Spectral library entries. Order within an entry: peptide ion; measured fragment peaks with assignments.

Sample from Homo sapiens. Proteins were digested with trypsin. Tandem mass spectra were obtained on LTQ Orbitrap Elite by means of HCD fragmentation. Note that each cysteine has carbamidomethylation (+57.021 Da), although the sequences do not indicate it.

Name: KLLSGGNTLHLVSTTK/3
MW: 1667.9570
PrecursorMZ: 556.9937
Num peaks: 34
120.067 45
120.071 43
120.080 359
129.102 999 y1-H2O
130.064 63
130.086 147 y1-NH3
136.076 121
146.478 71
146.808 63
147.112 248 y1
173.128 74
187.145 278
197.164 143
199.180 115
244.643 67
248.160 123 y2
301.187 62
436.238 164 y4
511.291 146 b10++
512.762 60
513.254 113
521.896 69
535.303 126 y5
567.837 87 b11++
594.330 89
614.334 99 y12++
648.391 162 y6
657.853 237 y13++
667.317 63
714.389 140 y14++
714.896 166 y14++ isotope
785.445 296 y7
898.401 72
1315.703 76
Confidence: 0.99

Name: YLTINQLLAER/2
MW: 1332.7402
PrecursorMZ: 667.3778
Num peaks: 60
120.080 122
129.102 50
130.085 23
132.077 26
132.128 18
136.075 973 imm(Y)
147.113 34
159.092 21
166.590 25
169.133 50
175.119 199 y1
185.163 23
187.143 286 int LT-CO
197.128 44 int LT-H2O
212.103 24
214.156 20
215.137 110 int LT
226.083 23
238.116 24
243.107 87 int NQ
249.160 854 a2
249.192 47
277.154 344 b2
304.161 57 y2
329.183 29 int TIN
334.175 36
339.163 29
356.191 39 int INQ
360.190 202 b3-H2O
375.196 169 y3
378.202 205 b3
405.216 23
439.231 23
445.280 70
457.236 23
469.271 30
470.260 27
471.252 40 y4-NH3
488.282 239 y4
520.301 21 y9-H2O++
570.312 24
580.317 24
586.330 43
595.352 27
601.366 247 y5
712.391 38 y6-NH3
729.429 211 y6
730.418 42
809.442 69
826.440 132 y7-NH3
843.466 999 y7
854.430 50
956.551 419 y8
1002.531 26
1013.563 36 b9-NH3
1039.578 36 y9-H2O
1040.574 79 y9-NH3
1057.600 956 y9
1067.580 40
1170.674 83 y10
Confidence: 0.99